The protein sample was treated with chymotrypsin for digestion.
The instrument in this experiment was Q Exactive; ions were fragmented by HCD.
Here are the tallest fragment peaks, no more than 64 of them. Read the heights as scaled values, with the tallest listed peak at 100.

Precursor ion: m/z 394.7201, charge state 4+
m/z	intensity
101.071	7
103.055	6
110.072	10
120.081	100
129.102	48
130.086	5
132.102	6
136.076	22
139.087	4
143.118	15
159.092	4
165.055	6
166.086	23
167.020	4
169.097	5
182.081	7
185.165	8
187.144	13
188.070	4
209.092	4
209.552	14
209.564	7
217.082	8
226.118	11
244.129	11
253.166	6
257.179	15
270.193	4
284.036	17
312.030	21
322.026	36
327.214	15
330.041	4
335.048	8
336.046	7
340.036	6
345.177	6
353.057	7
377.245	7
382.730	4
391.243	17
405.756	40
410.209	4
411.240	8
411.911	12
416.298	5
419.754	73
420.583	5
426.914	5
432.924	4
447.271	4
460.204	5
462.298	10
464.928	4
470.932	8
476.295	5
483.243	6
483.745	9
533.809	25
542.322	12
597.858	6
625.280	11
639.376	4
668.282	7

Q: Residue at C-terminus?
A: Phenylalanine [F].

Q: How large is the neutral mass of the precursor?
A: Applying (m/z − 1.00728) × 4 yields 1574.851 Da.

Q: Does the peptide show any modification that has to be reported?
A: No, there is none to report.

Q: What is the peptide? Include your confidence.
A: {"IRQVRQGLDKTDF": "99%"}

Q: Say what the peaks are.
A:
166.086 → y1
625.280 → y5
270.193 → b2
327.214 → b5(2+)
391.243 → b6(2+)
419.754 → b7(2+)
476.295 → b8(2+)
533.809 → b9(2+)
597.858 → b10(2+)
470.932 → b12(3+)
253.166 → b2-NH3
382.730 → b6-NH3(2+)
411.240 → b7-NH3(2+)
639.376 → b11-H2O(2+)
345.177 → internal DKT
460.204 → internal DKTD
101.071 → Imm-Q
120.081 → Imm-F

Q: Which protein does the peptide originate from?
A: VWFD domain-containing protein (A0A1I8H5S9), residues 916 to 928 (shared; other genes: 3).

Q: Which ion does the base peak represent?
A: The peak at m/z 120.081 belongs to Imm-F, i.e. the immonium ion of phenylalanine.

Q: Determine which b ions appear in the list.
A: b2, b5, b6, b7, b8, b9, b10 and b12.

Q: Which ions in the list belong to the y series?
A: y1 and y5.